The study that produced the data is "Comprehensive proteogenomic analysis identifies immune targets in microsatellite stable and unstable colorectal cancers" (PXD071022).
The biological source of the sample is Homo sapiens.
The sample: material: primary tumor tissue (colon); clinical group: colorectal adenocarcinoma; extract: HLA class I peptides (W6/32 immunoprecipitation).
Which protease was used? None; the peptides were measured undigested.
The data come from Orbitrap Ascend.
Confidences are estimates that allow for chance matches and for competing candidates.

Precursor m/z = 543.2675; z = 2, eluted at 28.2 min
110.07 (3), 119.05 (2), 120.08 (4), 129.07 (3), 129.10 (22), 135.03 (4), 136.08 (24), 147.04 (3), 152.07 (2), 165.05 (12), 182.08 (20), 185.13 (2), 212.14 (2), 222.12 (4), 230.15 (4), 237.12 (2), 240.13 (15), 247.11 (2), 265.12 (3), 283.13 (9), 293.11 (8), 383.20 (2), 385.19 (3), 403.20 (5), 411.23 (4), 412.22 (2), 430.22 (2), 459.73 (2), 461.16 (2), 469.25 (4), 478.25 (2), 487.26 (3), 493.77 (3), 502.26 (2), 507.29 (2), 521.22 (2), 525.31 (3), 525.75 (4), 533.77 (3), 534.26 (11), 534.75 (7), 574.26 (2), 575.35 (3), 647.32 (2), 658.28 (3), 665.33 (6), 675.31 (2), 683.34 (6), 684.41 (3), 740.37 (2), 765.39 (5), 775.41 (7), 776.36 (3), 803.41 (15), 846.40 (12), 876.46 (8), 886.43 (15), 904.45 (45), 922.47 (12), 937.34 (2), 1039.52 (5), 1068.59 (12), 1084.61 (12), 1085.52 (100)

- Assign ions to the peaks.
    182.08 y1
  283.13 y2
  411.23 y3
  683.34 y6
  846.40 y7
  240.13 b2
  403.20 b3
  574.26 b5
  675.31 b6
  803.41 b7
  904.45 b8
  265.12 y2-H2O
  665.33 y6-H2O
  222.12 b2-H2O
  385.19 b3-H2O
  658.28 b6-NH3
  212.14 a2
  775.41 a7
  876.46 a8
  534.26 precursor-H2O++
  534.75 precursor-NH3++
  1085.52 precursor
  230.15 int TK
  136.08 immonium Y

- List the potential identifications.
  {"[Gln->pyro-Glu]-QKYGNTKTY": 0.99}

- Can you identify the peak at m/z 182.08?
  It is y1 at m/z 182.08: the last residue (Y), charge 1+.

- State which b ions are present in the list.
  b2, b3, b5, b6, b7 and b8.